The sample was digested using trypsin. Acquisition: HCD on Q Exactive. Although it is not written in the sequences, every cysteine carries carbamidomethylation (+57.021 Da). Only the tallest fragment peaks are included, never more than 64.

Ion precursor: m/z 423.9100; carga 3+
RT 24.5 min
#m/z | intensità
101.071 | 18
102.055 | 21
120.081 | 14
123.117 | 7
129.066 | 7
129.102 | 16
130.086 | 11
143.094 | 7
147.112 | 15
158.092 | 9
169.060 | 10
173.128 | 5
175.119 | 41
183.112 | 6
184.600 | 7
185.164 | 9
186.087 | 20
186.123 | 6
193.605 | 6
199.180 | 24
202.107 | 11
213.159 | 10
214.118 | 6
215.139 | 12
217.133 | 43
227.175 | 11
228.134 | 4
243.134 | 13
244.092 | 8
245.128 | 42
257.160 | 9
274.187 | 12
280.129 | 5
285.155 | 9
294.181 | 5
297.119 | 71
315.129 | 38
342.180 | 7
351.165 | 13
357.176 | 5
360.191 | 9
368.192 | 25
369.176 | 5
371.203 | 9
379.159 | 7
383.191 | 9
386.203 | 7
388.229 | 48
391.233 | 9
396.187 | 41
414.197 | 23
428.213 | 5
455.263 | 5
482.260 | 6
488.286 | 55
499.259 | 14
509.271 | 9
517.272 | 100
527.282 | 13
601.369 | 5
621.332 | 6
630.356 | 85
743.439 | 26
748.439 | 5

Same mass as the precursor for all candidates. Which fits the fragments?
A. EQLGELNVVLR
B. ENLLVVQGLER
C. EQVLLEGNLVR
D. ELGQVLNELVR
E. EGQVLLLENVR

EGQVLLLENVR, option E.

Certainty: 0.99
Peak assignments: {"101.071": "immonium Q", "102.055": "a1", "158.092": "y1-NH3", "169.060": "b2-H2O", "175.119": "y1", "185.164": "internal VL-CO", "186.087": "internal GQ", "186.123": "internal NV-CO", "199.180": "internal LL-CO", "213.159": "internal VL", "214.118": "internal NV", "215.139": "internal LE-CO", "227.175": "internal LL", "228.134": "internal QV", "243.134": "internal LE", "244.092": "internal EN", "257.160": "y2-NH3", "274.187": "y2", "285.155": "internal GQV", "297.119": "b3-H2O", "315.129": "b3", "357.176": "internal LEN", "371.203": "y3-NH3", "386.203": "a4", "388.229": "y3", "396.187": "b4-H2O", "414.197": "b4", "499.259": "y4-H2O", "509.271": "b5-H2O", "517.272": "y4", "527.282": "b5", "630.356": "y5", "743.439": "y6"}